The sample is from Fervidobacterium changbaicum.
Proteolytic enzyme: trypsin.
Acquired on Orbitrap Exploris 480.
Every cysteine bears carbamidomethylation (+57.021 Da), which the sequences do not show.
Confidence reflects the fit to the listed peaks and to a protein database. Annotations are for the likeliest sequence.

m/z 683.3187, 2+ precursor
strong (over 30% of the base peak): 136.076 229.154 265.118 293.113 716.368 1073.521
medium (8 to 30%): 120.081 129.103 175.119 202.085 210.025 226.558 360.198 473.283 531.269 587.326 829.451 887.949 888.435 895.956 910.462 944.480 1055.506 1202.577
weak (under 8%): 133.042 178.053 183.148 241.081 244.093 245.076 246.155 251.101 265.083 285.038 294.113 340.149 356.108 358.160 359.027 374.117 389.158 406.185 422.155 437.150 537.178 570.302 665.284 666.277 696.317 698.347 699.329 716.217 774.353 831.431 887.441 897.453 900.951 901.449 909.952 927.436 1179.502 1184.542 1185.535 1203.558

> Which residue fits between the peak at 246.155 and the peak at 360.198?
Observed difference: 114.043. Matching residue: asparagine (N). Residue mass: 114.043.

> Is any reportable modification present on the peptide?
None.

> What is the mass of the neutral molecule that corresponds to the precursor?
Mass (neutral) 1364.623 Da, computed as (m/z − 1.00728) × 2.

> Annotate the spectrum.
| m/z | ion |
|---|---|
| 175.119 | y1 |
| 246.155 | y2 |
| 360.198 | y3 |
| 473.283 | y4 |
| 587.326 | y5 |
| 716.368 | y6 |
| 829.451 | y7 |
| 944.480 | y8 |
| 1073.521 | y9 |
| 293.113 | b2 |
| 422.155 | b3 |
| 537.178 | b4 |
| 570.302 | y5-NH3 |
| 1055.506 | y9-H2O |
| 1185.535 | y10-NH3 |
| 265.118 | a2 |
| 244.093 | internal EN |
| 245.076 | internal ED |
| 340.149 | internal EDL-H2O |
| 356.108 | internal EED-H2O |
| 358.160 | internal EDL |
| 374.117 | internal EED |
| 136.076 | imm(Y) |

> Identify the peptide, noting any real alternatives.
- YEEDLENINAR: 99%

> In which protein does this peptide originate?
Uncharacterized protein (CBS1_08205, A0ABX5QTA0), residues 24 to 34.

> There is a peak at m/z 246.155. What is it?
The ion observed at m/z 246.155 is y2. It represents the last 2 residues (AR), charge 1+.